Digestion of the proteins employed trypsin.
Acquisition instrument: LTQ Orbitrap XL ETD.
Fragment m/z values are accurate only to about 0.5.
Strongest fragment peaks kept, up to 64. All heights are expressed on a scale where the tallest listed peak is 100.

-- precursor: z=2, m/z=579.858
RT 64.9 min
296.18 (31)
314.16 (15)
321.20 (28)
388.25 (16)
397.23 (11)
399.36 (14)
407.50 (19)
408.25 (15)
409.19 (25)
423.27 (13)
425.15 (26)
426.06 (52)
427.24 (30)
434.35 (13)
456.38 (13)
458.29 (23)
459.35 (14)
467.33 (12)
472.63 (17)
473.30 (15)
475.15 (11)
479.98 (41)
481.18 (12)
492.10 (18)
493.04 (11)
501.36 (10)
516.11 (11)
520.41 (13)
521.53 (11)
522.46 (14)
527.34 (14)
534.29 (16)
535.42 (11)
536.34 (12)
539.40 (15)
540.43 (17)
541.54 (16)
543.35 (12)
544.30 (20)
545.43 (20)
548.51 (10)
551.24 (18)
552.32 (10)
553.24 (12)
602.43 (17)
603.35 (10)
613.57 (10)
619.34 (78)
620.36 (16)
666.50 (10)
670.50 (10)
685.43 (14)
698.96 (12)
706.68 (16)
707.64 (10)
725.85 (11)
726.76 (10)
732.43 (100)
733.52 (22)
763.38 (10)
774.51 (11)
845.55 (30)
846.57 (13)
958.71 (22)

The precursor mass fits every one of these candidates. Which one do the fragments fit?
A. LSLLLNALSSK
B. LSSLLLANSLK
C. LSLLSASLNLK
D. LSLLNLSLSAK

Pick A, LSLLLNALSSK.

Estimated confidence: 0.99
Peak annotations: 321.20: y3; 434.35: y4; 619.34: y6; 732.43: y7; 845.55: y8; 423.27: y8 2+; 958.71: y9; 479.98: y9 2+; 314.16: b3; 540.43: b5; 296.18: b3-H2O; 399.36: a4; 620.36: y6 iso1; 733.52: y7 iso1; 846.57: y8 iso1